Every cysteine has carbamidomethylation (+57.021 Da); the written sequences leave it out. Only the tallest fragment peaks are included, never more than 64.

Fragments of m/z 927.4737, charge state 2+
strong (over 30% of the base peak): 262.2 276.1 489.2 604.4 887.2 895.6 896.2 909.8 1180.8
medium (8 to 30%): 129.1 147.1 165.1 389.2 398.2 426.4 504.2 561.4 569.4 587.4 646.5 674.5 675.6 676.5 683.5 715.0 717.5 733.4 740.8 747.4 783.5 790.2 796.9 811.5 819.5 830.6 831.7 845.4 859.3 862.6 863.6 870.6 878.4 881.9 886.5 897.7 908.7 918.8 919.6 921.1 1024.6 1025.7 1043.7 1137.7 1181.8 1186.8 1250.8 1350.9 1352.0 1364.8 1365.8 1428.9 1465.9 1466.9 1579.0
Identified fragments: 147.1 [y1], 262.2 [y2], 489.2 [y4], 604.4 [y5], 717.5 [y6], 830.6 [y7], 1043.7 [y9], 1180.8 [y10], 1350.9 [y12], 1465.9 [y13], 733.4 [y13²⁺], 1579.0 [y14], 790.2 [y14²⁺], 276.1 [b2], 389.2 [b3], 504.2 [b4], 561.4 [b5], 674.5 [b6], 811.5 [b7], 1024.6 [b9], 1137.7 [b10], 569.4 [b10²⁺], 1250.8 [b11], 1365.8 [b12], 683.5 [b12²⁺], 587.4 [y5-NH3], 646.5 [a6], 783.5 [a7], 918.8 [precursor-H2O²⁺], 831.7 [y7 M+1], 1181.8 [y10 M+1], 1352.0 [y12 M+1], 1466.9 [y13 M+1]
Assignment: M(ox)QIDGIHNVLIDNIDK (very high, 99%)
Modifications: oxidation on M1 | Monoisotopic mass: 1852.9353 Da | Precursor mass error: -1.3 ppm | Intensity explained: 53% | Backbone bonds with an ion: 12 of 15 | Protein match: Vesicle-associated membrane protein, putative (TGME49_230430, A0A125YLL7) | Position in protein: 132-147 | Species: Toxoplasma gondii | Neutral mass: 1852.933 Da | Residues whose order the peaks leave open: M1-Q2, N8-V9, N13-I14

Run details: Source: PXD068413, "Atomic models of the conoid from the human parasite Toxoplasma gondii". In terms of species, the sample is from Toxoplasma gondii. Protease: trypsin. These spectra were measured on Orbitrap Eclipse. Expect fragment mass errors of up to 0.5 m/z.